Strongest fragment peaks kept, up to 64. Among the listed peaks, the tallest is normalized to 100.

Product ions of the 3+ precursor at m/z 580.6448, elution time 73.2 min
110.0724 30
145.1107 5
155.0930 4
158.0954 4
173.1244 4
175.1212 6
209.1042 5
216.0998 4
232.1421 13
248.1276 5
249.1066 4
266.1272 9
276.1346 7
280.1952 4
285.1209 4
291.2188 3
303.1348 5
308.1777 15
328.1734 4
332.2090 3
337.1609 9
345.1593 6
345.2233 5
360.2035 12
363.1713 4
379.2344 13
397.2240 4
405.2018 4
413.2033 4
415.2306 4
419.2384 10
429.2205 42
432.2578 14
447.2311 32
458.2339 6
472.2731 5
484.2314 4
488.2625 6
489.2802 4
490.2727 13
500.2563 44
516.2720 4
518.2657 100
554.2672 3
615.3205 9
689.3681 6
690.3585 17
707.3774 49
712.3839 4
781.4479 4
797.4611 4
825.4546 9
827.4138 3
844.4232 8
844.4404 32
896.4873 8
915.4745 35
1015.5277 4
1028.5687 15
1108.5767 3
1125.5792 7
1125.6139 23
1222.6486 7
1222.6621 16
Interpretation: (itraq4)-SQSAPPIAHQFSIGR (very high)
Modifications: an iTRAQ 4-plex tag on the N-terminus
Chemical formula: C74[13C]3H122N23[15N]O22
Calculated mass: 1738.9237 Da
Precursor error: -6.4 ppm
Matched intensity: 81%
Bonds covered: 12 of 14
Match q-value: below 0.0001
Order taken from the database: Q10-F11, I13-G14
Explained peaks:
y1: 175.1212
y3: 345.2233
y4: 432.2578
y6: 707.3774
y7: 844.4404
y8: 915.4745
y9: 1028.5687
y10: 1125.6139
y11: 1222.6621
b1: 232.1421
b2: 360.2035
b3: 447.2311
b4: 518.2657
b5: 615.3205
b6: 712.3839
b7: 825.4546
b8: 896.4873
y1-NH3: 158.0954
y4-NH3: 415.2306
y6-H2O: 689.3681
y6-NH3: 690.3585
y7-NH3: 827.4138
y10-NH3: 1108.5767
b3-H2O: 429.2205
b4-H2O: 500.2563
b9-H2O: 1015.5277
a2: 332.2090
a3: 419.2384
a4: 490.2727
a7: 797.4611
int AH: 209.1042
int QF: 276.1346
int AHQ: 337.1609
int APPI: 379.2344
int AHQF: 484.2314
imm H: 110.0724
intact tag: 145.1107

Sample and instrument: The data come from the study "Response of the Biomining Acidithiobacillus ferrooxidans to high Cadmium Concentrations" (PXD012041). Taxonomy: Acidithiobacillus ferrooxidans ATCC 53993. The sample: strain: ATCC 53993; material: cells; itraq mix: control (114), adapted to 100 mM CdSO4 (115), 60 min shock in 75 mM CdSO4 (116). Digestion enzyme: trypsin. Mass spectrometer used: TripleTOF 5600.